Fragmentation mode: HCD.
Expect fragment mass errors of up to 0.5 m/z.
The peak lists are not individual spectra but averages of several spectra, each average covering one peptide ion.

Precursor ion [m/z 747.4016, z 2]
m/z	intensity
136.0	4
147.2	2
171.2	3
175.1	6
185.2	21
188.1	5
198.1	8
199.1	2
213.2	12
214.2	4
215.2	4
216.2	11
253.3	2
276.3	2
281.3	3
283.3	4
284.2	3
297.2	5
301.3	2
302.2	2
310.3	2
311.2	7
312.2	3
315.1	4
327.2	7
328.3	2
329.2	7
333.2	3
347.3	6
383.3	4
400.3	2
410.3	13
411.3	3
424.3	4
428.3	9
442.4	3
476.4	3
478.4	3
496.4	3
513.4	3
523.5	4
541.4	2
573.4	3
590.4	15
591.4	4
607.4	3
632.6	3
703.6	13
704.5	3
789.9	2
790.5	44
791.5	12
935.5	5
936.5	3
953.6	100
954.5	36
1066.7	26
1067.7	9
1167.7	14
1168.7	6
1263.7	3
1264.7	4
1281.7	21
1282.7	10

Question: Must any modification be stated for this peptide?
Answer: The answer is no.

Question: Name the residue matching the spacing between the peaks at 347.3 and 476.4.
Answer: The gap equals 129.1 and corresponds to glutamate (E), which has a residue mass of 129.0.

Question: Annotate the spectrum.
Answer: y(1)+ = 175.1, a(2)+ = 185.2, b(2)+ = 213.2, y(2)+ = 276.3, b(3)-NH3+ = 310.3, b(3)+ = 327.2, y(3)-H2O+ = 329.2, y(3)+ = 347.3, a(4)+ = 400.3, b(4)-H2O+ = 410.3, b(4)+ = 428.3, y(4)+ = 476.4, a(5)+ = 513.4, b(5)-H2O+ = 523.5, b(5)+ = 541.4, y(5)-NH3+ = 573.4, y(5)+ = 590.4, y(5)+ isotope = 591.4, y(6)+ = 703.6, y(7)+ = 790.5, b(7)+ = 791.5, y(8)-H2O+ = 935.5, y(8)+ = 953.6, y(8)+ isotope = 954.5, y(9)+ = 1066.7, y(9)+ isotope = 1067.7, y(10)+ = 1167.7, y(10)+ isotope = 1168.7, y(11)-H2O+ = 1263.7, y(11)-NH3+ = 1264.7, y(11)+ = 1281.7, y(11)+ isotope = 1282.7

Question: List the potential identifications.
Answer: LVNTLYSLNEATR
How sure: almost certain, 99%

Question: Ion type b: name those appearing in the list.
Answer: b2, b3, b4, b5 and b7.